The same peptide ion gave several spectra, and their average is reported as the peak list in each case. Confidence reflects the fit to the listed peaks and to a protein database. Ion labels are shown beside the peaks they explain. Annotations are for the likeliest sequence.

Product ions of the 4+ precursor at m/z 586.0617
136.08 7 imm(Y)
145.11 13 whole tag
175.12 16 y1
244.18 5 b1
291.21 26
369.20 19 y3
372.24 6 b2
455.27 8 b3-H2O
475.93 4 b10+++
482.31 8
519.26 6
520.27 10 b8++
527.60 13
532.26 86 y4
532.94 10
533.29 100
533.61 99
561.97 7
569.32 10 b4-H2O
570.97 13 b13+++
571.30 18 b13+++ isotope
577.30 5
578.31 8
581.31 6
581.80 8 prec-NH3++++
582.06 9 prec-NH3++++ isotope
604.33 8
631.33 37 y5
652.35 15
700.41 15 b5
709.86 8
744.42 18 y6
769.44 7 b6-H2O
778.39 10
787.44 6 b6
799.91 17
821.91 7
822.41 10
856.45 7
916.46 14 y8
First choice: (itraq4)-VQTNLSHDK(itraq4)NGDIVYGHR (confidence 99%)
Backbone bonds with an ion: 11 of 17
Organism: Plasmodium falciparum
Residues the ladder does not order: T3-L5, H7-D8, K9-N10, G11-D12, G16-H17

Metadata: The sample comes from Plasmodium falciparum. The technique used to fragment the peptides was HCD.